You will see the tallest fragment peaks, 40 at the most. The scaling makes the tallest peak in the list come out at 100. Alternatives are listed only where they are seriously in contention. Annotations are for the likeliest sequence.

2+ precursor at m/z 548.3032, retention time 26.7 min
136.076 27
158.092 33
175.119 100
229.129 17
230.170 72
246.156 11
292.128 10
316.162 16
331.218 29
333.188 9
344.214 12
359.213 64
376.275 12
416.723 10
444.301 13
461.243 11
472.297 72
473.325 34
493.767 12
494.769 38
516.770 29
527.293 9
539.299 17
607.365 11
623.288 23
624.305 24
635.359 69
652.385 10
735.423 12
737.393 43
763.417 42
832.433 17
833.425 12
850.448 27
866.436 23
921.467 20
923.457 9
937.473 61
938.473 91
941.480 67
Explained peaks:
| m/z | ion |
|---|---|
| 175.119 | y1 |
| 246.156 | y2 |
| 333.188 | y3 |
| 461.243 | y4 |
| 624.305 | y5 |
| 737.393 | y6 |
| 359.213 | b1 |
| 472.297 | b2 |
| 635.359 | b3 |
| 763.417 | b4 |
| 850.448 | b5 |
| 158.092 | y1-NH3 |
| 229.129 | y2-NH3 |
| 316.162 | y3-NH3 |
| 832.433 | b5-H2O |
| 833.425 | b5-NH3 |
| 331.218 | a1 |
| 444.301 | a2 |
| 607.365 | a3 |
| 735.423 | a4 |
| 539.299 | precursor-H2O^2 |
| 292.128 | internal YQ |
| 136.076 | Y immonium |
| 230.170 | cleaved tag |
Peptide call: [TMT6plex]-ELYQSAR (confidence 99%)
Mods: a TMT 6/10/11-plex tag on the N-terminus
Formula: C45[13C]4H79N12[15N]O15
Precursor mass error: -0.4 ppm
Explained intensity: 62%
Precursor neutral mass: 1094.592 Da

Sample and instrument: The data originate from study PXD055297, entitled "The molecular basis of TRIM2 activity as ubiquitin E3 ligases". The study's record names Homo sapiens and Mus musculus. For digestion, trypsin was used. Which fragmentation method? HCD.